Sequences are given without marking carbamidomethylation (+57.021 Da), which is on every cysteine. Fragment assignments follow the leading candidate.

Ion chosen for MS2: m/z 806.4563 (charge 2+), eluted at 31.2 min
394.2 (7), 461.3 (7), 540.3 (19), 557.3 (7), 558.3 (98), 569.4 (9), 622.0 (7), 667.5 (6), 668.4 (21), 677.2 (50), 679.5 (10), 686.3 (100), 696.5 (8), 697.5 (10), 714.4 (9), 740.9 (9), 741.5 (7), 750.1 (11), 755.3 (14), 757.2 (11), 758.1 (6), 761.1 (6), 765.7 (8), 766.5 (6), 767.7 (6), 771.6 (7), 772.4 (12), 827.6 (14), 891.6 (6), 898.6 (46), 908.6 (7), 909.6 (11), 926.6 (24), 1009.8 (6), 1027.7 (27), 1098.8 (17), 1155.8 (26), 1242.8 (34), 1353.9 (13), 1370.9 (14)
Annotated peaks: 461.3 [y5], 540.3 [y6-H2O], 557.3 [a6], 558.3 [y6], 622.0 [y13++], 668.4 [y7-H2O], 677.2 [y14-H2O++], 686.3 [y14++], 696.5 [b7-H2O], 697.5 [b7-NH3], 714.4 [b7], 750.1 [y15++], 767.7 [y8-H2O], 827.6 [b8], 898.6 [y9], 908.6 [b9-H2O], 909.6 [b9-NH3], 926.6 [b9], 1009.8 [y10-H2O], 1027.7 [y10], 1098.8 [y11], 1155.8 [y12], 1242.8 [y13], 1353.9 [y14-NH3], 1370.9 [y14]
Proposed peptide: LQQSGAELVKPGASVK, firm, 99%
Formula: C70H122N20O23; Calculated monoisotopic mass: 1610.8992 Da; Explained intensity: 83%; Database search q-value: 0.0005; Observed mass: 1610.898 Da; Residues whose order the peaks leave open: G12-K16

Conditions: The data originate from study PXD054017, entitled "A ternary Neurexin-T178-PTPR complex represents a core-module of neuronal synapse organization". The study's record names Mus musculus and Rattus norvegicus. Sample conditions: material: brain membrane fraction; genotype: HA-CBLN1 knock-in; treatment: affinity purification with anti-HA-CBLN1; method: Orbitrap Elite, CID top10. Protease: trypsin. Fragment m/z values are accurate only to about 0.5.